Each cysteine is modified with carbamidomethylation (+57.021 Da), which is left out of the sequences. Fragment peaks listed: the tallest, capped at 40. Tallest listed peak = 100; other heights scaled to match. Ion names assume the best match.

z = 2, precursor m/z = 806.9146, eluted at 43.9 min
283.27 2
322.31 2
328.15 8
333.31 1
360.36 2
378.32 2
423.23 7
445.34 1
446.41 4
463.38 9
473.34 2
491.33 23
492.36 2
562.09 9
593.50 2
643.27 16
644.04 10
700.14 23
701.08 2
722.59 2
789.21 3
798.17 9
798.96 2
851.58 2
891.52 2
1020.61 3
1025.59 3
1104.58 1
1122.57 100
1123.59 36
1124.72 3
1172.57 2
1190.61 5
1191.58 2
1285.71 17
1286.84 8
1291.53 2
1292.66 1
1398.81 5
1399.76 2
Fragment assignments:
1122.57  y10
1123.59  y10 iso1
491.33  b4
700.14  y12^2
1285.71  y11
643.27  y11^2
798.17  precursor-H2O^2
463.38  a4
562.09  y10^2
328.15  b3
1286.84  y11 iso1
423.23  y3
1190.61  b11
1398.81  y12
1020.61  b9
1025.59  y9
1291.53  b12
593.50  y5
473.34  b4-H2O
1172.57  b11-H2O
322.31  y2
722.59  y6
891.52  b8
851.58  y7
1191.58  b11 iso1
1399.76  y12 iso1
492.36  b4 iso1
1104.58  y10-H2O
1292.66  b12 iso1
Top hit: TLLYPSSEEGLTFR
Estimated confidence: almost certain
Molecular formula: C73H113N17O24 | Monoisotopic mass: 1611.8144 Da | Mass error: +0.1 ppm | Intensity explained: 91% | Bonds covered: 9 of 13 | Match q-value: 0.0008 | Cleavage: one end was not made by the enzyme | Residues whose order the peaks leave open: T1-L2, G10-L11, F13-R14

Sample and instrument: Conditions of this sample: organism: Glycine max. The proteins had been digested by trypsin. Spectrometer: LTQ Orbitrap. Low-resolution MS/MS; allow 0.5 m/z on fragment masses.